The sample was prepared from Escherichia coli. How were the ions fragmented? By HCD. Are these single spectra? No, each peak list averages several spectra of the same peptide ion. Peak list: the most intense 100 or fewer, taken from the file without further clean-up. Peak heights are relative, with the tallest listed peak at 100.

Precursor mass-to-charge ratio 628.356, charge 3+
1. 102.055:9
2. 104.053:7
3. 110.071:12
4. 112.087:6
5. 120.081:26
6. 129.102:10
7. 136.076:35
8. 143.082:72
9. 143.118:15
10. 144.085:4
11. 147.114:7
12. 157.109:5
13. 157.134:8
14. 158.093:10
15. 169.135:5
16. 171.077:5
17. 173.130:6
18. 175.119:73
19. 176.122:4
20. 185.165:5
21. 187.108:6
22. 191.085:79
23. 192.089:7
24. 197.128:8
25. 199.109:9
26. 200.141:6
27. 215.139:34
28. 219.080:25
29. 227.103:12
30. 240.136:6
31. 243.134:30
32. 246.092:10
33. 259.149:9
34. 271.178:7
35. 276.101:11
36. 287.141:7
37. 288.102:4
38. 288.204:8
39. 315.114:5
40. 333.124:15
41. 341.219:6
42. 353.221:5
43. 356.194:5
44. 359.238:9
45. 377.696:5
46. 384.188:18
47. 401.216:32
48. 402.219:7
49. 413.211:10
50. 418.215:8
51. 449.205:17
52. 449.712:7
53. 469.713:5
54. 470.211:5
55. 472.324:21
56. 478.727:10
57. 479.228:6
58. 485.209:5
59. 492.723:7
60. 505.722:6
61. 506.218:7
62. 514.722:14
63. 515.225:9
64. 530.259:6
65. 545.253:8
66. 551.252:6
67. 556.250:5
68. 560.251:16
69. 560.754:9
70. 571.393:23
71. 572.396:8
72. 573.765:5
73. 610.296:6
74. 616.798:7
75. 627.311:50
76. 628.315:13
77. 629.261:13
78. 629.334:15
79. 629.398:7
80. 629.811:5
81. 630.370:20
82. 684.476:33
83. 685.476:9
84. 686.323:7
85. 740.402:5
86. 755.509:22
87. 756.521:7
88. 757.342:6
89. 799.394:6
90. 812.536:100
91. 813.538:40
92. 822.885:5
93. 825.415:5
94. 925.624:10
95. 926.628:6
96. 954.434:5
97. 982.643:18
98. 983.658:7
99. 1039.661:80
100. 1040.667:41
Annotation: 104.053 Imm-M, 110.071 Imm-H, 112.087 Imm-R-NH3, 157.109 y1-H2O, 158.093 y1-NH3, 175.119 y1, 176.122 y1 isotope, 199.109 b2-NH3, 271.178 y2-NH3, 288.204 y2, 341.219 int(GALV), 359.238 y3, 472.324 y4, 571.393 y5, 572.396 y5 isotope, 684.476 y6, 685.476 y6 isotope, 755.509 y7, 756.521 y7 isotope, 812.536 y8, 813.538 y8 isotope, 925.624 y9, 926.628 y9 isotope, 982.643 y10, 983.658 y10 isotope, 1039.661 y11, 1040.667 y11 isotope
Proposed peptides:
1) KSISGHSM(+15.99)GGLGALVLALR, very high
Modified residues: oxidation on M8
Chemical formula: C81H143N25O24S
Calculated monoisotopic mass: 1882.0459 Da
Explained intensity: 39%